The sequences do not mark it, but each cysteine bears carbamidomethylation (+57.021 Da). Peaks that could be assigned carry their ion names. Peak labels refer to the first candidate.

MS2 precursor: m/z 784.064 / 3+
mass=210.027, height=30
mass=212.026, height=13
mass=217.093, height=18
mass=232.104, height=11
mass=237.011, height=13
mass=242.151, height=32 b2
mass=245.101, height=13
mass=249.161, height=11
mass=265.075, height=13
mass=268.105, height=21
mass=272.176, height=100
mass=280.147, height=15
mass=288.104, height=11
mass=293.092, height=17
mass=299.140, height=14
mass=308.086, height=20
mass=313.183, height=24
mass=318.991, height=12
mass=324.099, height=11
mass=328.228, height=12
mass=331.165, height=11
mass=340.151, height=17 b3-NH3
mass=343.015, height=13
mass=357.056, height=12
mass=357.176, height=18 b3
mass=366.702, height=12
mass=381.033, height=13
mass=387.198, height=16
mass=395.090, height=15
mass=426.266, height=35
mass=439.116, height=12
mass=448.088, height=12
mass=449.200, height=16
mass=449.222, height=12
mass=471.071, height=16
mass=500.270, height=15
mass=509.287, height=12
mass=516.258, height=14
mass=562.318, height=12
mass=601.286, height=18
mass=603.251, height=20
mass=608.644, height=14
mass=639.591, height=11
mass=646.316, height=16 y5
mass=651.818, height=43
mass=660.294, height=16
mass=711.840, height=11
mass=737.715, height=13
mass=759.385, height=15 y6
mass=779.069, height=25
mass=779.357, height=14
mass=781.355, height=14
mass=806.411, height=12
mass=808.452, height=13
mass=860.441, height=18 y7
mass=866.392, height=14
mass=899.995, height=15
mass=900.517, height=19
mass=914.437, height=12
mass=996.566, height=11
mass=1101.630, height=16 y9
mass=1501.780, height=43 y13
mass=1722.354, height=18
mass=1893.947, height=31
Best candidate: QLDTYLDGIDDLKTLEDQVR (good, 90%)
Molecular formula: C101H164N26O38
Share of listed intensity explained: 15%
Protein: Mitochondrial COX1 translation regulator PET309 (PET309, P32522)
Location: 896-915
Precursor neutral mass: 2349.170 Da

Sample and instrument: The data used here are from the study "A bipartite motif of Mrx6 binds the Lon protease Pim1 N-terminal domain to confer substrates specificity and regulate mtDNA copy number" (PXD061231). Source organism: Saccharomyces cerevisiae. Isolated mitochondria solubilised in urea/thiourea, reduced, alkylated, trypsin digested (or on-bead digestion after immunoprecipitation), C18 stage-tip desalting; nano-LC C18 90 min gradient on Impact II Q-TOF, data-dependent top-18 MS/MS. Sample conditions: material: mitochondria. The sample was digested using trypsin. The spectra were recorded on impact II. The peak lists were processed by MaxQuant, which moves fragments of known charge to their 1+ m/z.